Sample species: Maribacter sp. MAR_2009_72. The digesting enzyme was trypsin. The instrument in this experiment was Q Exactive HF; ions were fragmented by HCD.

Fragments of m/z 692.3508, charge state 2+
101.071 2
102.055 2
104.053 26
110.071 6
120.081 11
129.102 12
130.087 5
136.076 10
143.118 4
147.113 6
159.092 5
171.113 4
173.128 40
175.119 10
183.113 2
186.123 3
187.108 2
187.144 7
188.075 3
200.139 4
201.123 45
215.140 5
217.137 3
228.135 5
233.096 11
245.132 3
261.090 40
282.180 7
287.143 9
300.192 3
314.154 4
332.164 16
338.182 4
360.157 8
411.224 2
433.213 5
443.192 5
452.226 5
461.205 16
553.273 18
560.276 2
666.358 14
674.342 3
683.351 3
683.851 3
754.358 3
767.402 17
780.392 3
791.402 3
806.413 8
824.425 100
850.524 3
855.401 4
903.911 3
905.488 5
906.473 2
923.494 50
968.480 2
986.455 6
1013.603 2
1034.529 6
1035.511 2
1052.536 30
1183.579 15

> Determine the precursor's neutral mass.
1382.687 Da = 2 × (m/z − 1.00728).

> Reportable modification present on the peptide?
None to report.

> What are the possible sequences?
* SLMEVGTLTNYR - 99%

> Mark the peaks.
102.055  immonium E
104.053  immonium M
136.076  immonium Y
173.128  a2
175.119  y1
183.113  b2-H2O
187.144  internal-TL-CO
201.123  b2
215.140  internal-TL
217.137  internal-LM-CO
233.096  internal-ME-CO
245.132  internal-LM
261.090  internal-ME
314.154  b3-H2O
332.164  b3
338.182  y2
360.157  internal-MEV
433.213  a4
443.192  b4-H2O
452.226  y3
461.205  b4
553.273  y4
560.276  b5
666.358  y5
683.351  parent-H2O^2+
683.851  parent-H2O^2+ iso1
767.402  y6
806.413  y7-H2O
824.425  y7
905.488  y8-H2O
906.473  y8-NH3
923.494  y8
1034.529  y9-H2O
1035.511  y9-NH3
1052.536  y9
1183.579  y10

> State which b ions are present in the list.
b2, b3, b4 and b5.